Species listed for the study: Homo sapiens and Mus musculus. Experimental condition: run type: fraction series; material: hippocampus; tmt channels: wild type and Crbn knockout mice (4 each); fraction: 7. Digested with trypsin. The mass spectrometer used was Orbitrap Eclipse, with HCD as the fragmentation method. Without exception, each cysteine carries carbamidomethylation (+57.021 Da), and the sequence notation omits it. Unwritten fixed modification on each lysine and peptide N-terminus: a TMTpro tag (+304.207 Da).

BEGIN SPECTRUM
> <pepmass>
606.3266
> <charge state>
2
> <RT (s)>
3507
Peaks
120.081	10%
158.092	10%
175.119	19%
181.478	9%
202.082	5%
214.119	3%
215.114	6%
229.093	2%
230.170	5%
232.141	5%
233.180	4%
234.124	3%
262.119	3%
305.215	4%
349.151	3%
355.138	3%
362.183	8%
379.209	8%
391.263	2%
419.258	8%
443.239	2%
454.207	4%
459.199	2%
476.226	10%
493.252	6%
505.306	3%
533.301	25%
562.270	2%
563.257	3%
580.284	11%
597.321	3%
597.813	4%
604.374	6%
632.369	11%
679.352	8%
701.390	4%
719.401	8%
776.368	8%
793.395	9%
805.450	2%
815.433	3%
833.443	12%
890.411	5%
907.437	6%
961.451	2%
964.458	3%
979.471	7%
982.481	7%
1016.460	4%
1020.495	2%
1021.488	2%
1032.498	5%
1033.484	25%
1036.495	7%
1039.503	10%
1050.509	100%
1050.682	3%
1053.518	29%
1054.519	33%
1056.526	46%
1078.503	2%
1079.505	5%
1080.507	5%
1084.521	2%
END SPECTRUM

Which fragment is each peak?
175.119 y1 +R; 232.141 y2 +G; 379.209 y3 +F; 493.252 y4 +N; 580.284 y5 +S; 679.352 y6 +V; 793.395 y7 +N; 419.258 b1 +N; 533.301 b2 +N; 632.369 b3 +V; 719.401 b4 +S; 833.443 b5 +N; 158.092 y1-NH3; 215.114 y2-NH3; 362.183 y3-NH3; 476.226 y4-NH3; 562.270 y5-H2O; 563.257 y5-NH3; 776.368 y7-NH3; 701.390 b4-H2O; 815.433 b5-H2O; 391.263 a1; 505.306 a2; 604.374 a3; 805.450 a5; 597.321 prec-H2O++; 597.813 prec-NH3++; 349.151 internal SNF; 120.081 immonium F; 305.215 tag ion

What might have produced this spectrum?
1) NNVSNFGR, 0.99